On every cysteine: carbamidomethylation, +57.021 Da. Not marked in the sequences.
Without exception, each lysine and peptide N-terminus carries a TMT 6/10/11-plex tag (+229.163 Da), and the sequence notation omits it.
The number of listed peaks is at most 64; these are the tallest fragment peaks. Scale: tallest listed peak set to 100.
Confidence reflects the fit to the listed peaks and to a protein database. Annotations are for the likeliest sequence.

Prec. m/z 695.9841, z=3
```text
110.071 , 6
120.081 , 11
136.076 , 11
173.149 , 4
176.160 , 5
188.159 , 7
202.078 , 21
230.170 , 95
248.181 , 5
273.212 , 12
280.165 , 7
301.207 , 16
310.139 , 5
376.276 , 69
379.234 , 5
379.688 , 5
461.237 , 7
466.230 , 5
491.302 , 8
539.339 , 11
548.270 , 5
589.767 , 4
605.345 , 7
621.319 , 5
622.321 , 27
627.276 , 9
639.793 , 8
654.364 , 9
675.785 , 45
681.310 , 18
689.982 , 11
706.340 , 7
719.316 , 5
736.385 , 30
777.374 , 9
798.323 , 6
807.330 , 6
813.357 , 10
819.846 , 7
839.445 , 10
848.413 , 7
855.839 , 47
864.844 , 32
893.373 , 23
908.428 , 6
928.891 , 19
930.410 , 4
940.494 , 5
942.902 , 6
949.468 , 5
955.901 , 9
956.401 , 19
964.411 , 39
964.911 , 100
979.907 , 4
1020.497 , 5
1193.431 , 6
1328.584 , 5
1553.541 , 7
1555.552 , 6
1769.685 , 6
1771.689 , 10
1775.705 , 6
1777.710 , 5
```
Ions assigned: 120.081 -> Imm-F | 230.170 -> whole tag | 273.212 -> a1 | 301.207 -> b1 | 376.276 -> y1 | 461.237 -> b2 | 491.302 -> y2 | 548.270 -> b3 | 589.767 -> y8^2 | 605.345 -> y3 | 689.982 -> prec-H2O^3 | 706.340 -> b5 | 719.316 -> y11^2 | 736.385 -> y4 | 777.374 -> b6 | 813.357 -> y13^2 | 893.373 -> y14^2 | 930.410 -> y6
Candidate sequences:
* ACSTGAMTFGDMNDK with a sodium ion in place of a proton (+21.982 Da) (unlocalised)	high
Measured neutral mass: 2084.930 Da

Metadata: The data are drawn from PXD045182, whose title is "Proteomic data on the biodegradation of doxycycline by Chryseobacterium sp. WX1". The sample was obtained from Chryseobacterium sp. P567. Conditions of this sample: strain: WX1; material: cells; time: 24 h; medium: doxycycline degradation medium. The proteins underwent trypsin digestion. Tandem mass spectra were obtained on Orbitrap Exploris 480 by means of HCD fragmentation.